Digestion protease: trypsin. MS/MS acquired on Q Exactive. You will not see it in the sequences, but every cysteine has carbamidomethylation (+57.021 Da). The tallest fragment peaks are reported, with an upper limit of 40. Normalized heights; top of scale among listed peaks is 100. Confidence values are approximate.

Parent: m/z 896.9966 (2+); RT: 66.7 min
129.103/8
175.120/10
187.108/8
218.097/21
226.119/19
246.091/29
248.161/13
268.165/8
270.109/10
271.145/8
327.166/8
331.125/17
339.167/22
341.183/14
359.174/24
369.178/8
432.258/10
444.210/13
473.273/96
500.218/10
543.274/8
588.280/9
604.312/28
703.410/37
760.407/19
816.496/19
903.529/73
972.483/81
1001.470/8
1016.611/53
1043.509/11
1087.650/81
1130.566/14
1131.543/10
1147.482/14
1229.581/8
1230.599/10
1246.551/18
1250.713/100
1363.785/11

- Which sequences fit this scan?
  VSENLYALSLGTIGVTR
Estimated confidence: 99%

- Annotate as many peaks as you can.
  175.120,y1
187.108,b2
331.125,internal-SEN
432.258,y4
444.210,internal-SENL
543.274,b5
703.410,y7
816.496,y8
903.529,y9
1016.611,y10
1087.650,y11
1130.566,b11-17
1250.713,y12
Likely also present: NMITGAAQMDGGVLVVSAPDGVMPQTK [z=3] - b2 246.091, y2 248.161, b3 359.174, y4 473.273, b6 588.280, y5 604.312, y7 760.407, y9 972.483, b12 1147.482, b13 1246.551